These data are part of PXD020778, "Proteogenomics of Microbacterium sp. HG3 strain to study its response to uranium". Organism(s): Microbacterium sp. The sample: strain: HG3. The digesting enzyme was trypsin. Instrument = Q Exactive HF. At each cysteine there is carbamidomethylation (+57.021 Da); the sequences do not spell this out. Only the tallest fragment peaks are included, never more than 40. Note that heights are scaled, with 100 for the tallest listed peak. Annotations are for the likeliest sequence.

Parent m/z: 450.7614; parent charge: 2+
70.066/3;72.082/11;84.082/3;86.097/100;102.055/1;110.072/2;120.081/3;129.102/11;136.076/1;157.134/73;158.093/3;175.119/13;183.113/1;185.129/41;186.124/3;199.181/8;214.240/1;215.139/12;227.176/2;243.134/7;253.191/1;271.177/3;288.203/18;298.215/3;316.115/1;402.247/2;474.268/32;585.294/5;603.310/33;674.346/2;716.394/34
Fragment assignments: y1 = 175.119; y2 = 288.203; y4 = 474.268; y5 = 603.310; y6 = 716.394; b2 = 185.129; b3 = 298.215; y1-17 = 158.093; y2-17 = 271.177; y5-18 = 585.294; a2 = 157.134; internal-LL-28 = 199.181; internal-LE-28 = 215.139; internal-LL = 227.176; internal-LE = 243.134; internal-EGE = 316.115; Imm-L/I = 86.097; Imm-E = 102.055
Suggested sequence: ALLEGELR
How sure: 99%
Could also be: n/a
PTMs: none
Monoisotopic mass: 899.5076 Da
Precursor error: +0.7 ppm
Backbone bonds with an ion: 5 of 7
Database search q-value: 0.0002
Order not shown by the fragments: A1-L2, G5-E6